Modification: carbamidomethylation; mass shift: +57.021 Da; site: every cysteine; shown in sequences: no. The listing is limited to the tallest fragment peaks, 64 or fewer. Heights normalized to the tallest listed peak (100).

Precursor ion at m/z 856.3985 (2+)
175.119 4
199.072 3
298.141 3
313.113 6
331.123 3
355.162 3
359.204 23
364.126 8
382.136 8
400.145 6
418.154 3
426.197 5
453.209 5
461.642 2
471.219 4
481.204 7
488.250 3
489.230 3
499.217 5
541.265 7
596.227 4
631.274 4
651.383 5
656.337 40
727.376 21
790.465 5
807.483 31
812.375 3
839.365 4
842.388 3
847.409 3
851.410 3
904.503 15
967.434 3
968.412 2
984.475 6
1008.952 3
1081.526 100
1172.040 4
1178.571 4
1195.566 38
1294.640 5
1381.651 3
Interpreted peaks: 175.119 (y1) | 298.141 (int EAP) | 313.113 (b4-H2O) | 331.123 (b4) | 355.162 (int PQE) | 359.204 (y3) | 400.145 (b5-H2O) | 418.154 (b5) | 426.197 (int PQEA) | 471.219 (y4-NH3) | 488.250 (y4) | 499.217 (b6-H2O) | 541.265 (y10²⁺) | 631.274 (b7) | 656.337 (y6) | 727.376 (y7) | 839.365 (b9-NH3) | 967.434 (y9-NH3) | 968.412 (b10-NH3) | 984.475 (y9) | 1081.526 (y10) | 1195.566 (y11) | 1294.640 (y12) | 1381.651 (y13)
Candidates, best first:
  EGGSSVNPQEAPAEPSR, almost certain
Chemical formula: C69H110N22O29 | Monoisotopic mass: 1710.7809 Da | Precursor error: +0.9 ppm | Bond coverage: 10 of 16 | Order taken from the database: E1-S4, Q9-E10, P12-A13, P15-S16

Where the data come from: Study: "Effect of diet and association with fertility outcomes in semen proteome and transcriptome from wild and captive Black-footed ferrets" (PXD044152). Sample organism: Mustela nigripes. Recorded for this sample: material: semen (pooled by diet group); method: C18 nanoLC 60 min, Orbitrap Exploris 480, data-dependent acquisition. The digesting enzyme was trypsin.